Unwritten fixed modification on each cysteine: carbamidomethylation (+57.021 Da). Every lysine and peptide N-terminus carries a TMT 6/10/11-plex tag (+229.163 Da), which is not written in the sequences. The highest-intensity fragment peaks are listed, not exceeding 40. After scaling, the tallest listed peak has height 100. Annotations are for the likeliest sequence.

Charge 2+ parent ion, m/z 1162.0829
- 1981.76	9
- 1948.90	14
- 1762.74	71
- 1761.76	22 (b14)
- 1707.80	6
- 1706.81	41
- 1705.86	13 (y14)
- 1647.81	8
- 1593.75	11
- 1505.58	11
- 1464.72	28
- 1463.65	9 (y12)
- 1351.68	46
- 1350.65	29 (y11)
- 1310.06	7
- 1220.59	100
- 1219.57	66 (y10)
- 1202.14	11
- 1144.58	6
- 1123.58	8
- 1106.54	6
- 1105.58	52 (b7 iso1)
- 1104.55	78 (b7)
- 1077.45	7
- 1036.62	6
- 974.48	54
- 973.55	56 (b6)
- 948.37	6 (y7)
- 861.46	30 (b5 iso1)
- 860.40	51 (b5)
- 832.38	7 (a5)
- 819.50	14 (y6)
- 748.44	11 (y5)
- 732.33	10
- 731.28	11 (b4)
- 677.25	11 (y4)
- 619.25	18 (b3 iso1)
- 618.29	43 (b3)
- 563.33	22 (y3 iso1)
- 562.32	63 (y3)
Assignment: LCDLEIMPSSEAADGEK (confident)
Mods: only the fixed ones
Calculated monoisotopic mass: 2322.1489 Da
Error: +1.0 ppm
Intensity explained: 57%
Source protein: GRIP and coiled-coil domain-containing protein 1 (GCC1, Q96CN9)
Protein positions: 459-475
Organism: Homo sapiens
Measured neutral mass: 2322.151 Da
Order taken from the database: L1-D3, P8-S10, G15-K17

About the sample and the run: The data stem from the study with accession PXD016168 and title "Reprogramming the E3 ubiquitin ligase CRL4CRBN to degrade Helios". Species: Homo sapiens. Conditions of this sample: run type: fraction series; strain: Jurkat; material: cells; health: T-cell acute lymphoblastic leukemia cell line; time: 4 hours; tmt channels: vehicle (DMSO) x3, ALV1 1 µM, ALV2 1 µM; fraction: 5. Digestion was done with trypsin. Mass spectrometer: Orbitrap Fusion Lumos. Fragmentation method: CID. Fragment masses are of low resolution, good to about 0.5 m/z.